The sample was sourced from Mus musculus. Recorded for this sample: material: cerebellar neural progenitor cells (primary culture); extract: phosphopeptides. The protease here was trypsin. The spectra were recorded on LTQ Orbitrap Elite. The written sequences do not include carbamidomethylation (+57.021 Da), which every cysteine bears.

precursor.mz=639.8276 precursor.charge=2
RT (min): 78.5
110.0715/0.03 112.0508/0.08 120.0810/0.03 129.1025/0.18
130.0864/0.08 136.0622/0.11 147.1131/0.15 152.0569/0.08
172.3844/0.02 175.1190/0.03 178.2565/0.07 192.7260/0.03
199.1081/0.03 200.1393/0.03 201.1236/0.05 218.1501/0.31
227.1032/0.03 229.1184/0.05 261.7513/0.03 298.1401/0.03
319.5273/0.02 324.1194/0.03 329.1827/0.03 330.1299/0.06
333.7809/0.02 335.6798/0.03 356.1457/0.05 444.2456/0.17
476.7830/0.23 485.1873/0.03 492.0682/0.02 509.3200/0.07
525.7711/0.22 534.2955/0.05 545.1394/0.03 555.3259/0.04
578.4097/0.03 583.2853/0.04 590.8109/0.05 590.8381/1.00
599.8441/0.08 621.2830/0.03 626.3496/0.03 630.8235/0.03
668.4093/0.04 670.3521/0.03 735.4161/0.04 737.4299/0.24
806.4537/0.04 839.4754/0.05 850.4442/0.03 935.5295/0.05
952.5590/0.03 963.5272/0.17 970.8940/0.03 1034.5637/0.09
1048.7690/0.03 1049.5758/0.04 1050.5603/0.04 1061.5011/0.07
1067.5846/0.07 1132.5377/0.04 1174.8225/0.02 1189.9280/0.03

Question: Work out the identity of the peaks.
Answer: 129.1025 [y1-H2O+]; 130.0864 [y1-NH3+]; 147.1131 [y1+]; 199.1081 [int. PE-CO]; 200.1393 [y2-H2O+]; 201.1236 [a2+]; 218.1501 [y2+]; 227.1032 [int. PE]; 229.1184 [b2+]; 298.1401 [int. PEA]; 329.1827 [y3-H2O+]; 444.2456 [y4+]; 476.7830 [y9-H3PO4++]; 525.7711 [y9++]; 534.2955 [y10-H3PO4++]; 555.3259 [b5+]; 583.2853 [y10++]; 590.8381 [parent-H3PO4++]; 626.3496 [y6-H3PO4+]; 630.8235 [parent-H2O++]; 668.4093 [b6+]; 737.4299 [b7-H3PO4+]; 839.4754 [y8-H3PO4+]; 952.5590 [y9-H3PO4+]; 963.5272 [b9-H3PO4+]; 1034.5637 [b10-H3PO4+]; 1061.5011 [b9+]; 1067.5846 [y10-H3PO4+]; 1132.5377 [b10+]

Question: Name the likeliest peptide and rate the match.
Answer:
1. IDIGRLS[Phospho]PEAK [0.99]

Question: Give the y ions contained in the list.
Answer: y1, y2, y4, y9 and y10.

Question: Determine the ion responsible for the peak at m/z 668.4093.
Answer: The peak at m/z 668.4093 is assigned to b6+, which represents the first 6 residues (IDIGRL), charge 1+.

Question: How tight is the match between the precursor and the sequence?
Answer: The error is +2.0 ppm relative to the theoretical m/z of 639.8263.